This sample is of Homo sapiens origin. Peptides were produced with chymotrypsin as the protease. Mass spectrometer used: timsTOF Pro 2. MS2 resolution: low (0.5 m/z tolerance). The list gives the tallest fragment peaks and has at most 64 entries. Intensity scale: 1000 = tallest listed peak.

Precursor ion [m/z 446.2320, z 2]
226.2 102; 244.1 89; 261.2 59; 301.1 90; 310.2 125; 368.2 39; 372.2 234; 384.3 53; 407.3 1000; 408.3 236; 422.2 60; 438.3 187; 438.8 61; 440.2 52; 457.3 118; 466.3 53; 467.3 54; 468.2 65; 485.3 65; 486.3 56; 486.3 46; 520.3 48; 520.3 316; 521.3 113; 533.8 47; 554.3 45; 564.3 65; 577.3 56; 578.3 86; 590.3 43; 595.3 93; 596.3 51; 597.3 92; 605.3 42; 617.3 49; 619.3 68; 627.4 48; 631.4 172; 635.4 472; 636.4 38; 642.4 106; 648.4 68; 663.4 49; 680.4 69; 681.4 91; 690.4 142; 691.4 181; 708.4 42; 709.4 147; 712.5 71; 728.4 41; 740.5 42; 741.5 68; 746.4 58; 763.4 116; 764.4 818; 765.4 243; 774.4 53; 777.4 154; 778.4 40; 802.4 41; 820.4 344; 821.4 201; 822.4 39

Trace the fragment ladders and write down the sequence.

The precursor is at m/z 446.2320, its charge is 2+, and its neutral mass is 890.449 Da.

y series, read from the C-terminus, beginning at water plus a proton (19.018):
y2 310.2: +291.2 = possibly C(+57.02) + M, or K/Q + Y (order not shown)
y3 407.3: +97.1 = P
y4 520.3: +113.0 = L/I
y5 648.4: +128.1 = K/Q
y6 763.4: +115.0 = D
y7 820.4: +57.0 = G
Subtracting the last y ion from MH+: 71.1 = A

b-ion series, N-terminus onward, starting at 1.007 (a proton):
b? 244.1: +243.1 = possibly D + K/Q, or E + N, or G + W, or R + S (order not shown)
b? 372.2: +128.1 = K/Q
b? 485.3: +113.1 = L/I
MH+ - H2O - last b ion: 388.1 = a gap, not read here

These steps get as far as AGD(K/Q)LP<gap 291.2>, leaving the gaps open. Leu and Ile weigh the same, so both are written L.

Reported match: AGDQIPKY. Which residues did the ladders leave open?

Gap 291.2 -> KY (291.158)
Peptide mass: 890.450 Da (calculated).

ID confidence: 99%
Identified fragments:
y2	310.2
y3	407.3
y4	520.3
y5	648.4
y6	763.4
y7	820.4
b3	244.1
b4	372.2
b5	485.3
y5-17	631.4
y6-17	746.4
y7-18	802.4
b3-18	226.2
b5-18	467.3
b5-17	468.2
b6-18	564.3
a5	457.3
a6	554.3
y3 13C	408.3
y4 13C	521.3
y7 13C	821.4